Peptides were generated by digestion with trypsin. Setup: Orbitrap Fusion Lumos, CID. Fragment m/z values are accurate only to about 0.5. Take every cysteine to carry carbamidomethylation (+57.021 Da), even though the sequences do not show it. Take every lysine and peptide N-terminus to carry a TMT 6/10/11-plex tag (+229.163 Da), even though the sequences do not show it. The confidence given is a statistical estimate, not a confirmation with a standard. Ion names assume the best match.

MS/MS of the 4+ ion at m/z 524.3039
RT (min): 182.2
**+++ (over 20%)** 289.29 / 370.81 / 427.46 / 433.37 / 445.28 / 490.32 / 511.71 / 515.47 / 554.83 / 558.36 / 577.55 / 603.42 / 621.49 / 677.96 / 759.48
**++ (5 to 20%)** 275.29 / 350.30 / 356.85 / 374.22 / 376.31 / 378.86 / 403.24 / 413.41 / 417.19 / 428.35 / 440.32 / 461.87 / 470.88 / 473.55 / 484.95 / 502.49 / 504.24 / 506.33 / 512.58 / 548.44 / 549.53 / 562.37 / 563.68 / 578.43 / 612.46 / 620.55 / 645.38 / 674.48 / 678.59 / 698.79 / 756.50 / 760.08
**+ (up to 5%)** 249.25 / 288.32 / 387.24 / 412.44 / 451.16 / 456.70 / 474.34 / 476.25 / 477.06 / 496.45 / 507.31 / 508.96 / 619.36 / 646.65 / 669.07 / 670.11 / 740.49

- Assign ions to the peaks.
  376.31 [y1], 433.37 [y2], 562.37 [y3], 756.50 [y5], 484.95 [y7²⁺], 621.49 [y9²⁺], 677.96 [y10²⁺], 759.48 [y11²⁺], 440.32 [b2], 577.55 [b3], 289.29 [b3²⁺], 740.49 [b4], 370.81 [b4²⁺], 427.46 [b5²⁺], 470.88 [b6²⁺], 620.55 [b8²⁺], 698.79 [b10²⁺], 412.44 [a2], 554.83 [b7-H2O²⁺ or b12³⁺], 578.43 [b3 13C]

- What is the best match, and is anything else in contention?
  PLHYISWLVGHEGK [0.99]

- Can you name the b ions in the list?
  b2, b3, b4, b5, b6, b8 and b10.